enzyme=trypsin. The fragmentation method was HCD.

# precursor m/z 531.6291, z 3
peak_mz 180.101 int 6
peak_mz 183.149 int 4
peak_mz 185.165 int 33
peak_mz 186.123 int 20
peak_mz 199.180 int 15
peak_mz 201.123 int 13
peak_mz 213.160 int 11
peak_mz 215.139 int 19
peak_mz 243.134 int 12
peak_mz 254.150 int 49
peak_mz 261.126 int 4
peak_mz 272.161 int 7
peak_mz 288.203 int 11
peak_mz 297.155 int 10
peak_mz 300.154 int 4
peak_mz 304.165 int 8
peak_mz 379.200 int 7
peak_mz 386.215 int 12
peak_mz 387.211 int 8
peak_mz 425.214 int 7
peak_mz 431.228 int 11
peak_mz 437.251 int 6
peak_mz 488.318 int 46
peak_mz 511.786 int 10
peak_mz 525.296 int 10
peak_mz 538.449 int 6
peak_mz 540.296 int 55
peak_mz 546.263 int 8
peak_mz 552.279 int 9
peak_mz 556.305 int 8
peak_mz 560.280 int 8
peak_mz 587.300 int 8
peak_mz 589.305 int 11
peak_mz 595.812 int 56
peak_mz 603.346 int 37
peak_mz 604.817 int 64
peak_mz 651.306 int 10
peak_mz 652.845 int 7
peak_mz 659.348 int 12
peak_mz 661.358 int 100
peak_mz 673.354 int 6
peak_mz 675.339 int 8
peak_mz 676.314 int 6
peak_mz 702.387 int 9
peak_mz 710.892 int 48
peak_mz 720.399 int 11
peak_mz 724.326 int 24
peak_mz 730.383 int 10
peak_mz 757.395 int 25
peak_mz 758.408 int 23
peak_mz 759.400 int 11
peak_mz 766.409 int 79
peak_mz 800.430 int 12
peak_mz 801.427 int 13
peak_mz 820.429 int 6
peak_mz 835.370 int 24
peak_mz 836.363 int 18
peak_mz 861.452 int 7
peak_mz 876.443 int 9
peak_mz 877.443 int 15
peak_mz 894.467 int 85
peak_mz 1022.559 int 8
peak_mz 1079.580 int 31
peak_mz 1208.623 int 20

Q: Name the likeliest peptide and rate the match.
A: ATVIEGKQYDSILR
Match confidence: almost certain, 99%

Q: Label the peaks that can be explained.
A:
* 185.165 = internal-VI-CO
* 186.123 = internal-GK
* 201.123 = internal-TV
* 213.160 = internal-VI
* 215.139 = internal-IE-CO
* 243.134 = internal-IE
* 254.150 = b3-H2O
* 272.161 = b3
* 288.203 = y2
* 300.154 = internal-IEG
* 488.318 = y4
* 511.786 = y8(2+)
* 540.296 = y9(2+)
* 595.812 = y10-H2O(2+)
* 603.346 = y5
* 604.817 = y10(2+)
* 652.845 = y11-NH3(2+)
* 661.358 = y11(2+)
* 710.892 = y12(2+)
* 766.409 = y6
* 877.443 = y7-NH3
* 894.467 = y7
* 1022.559 = y8
* 1079.580 = y9
* 1208.623 = y10

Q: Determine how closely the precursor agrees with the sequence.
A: The calculated m/z equals 531.6263; accordingly, the error equals +5.3 ppm.

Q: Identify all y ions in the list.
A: y2, y4, y5, y6, y7, y8, y9, y10, y11 and y12.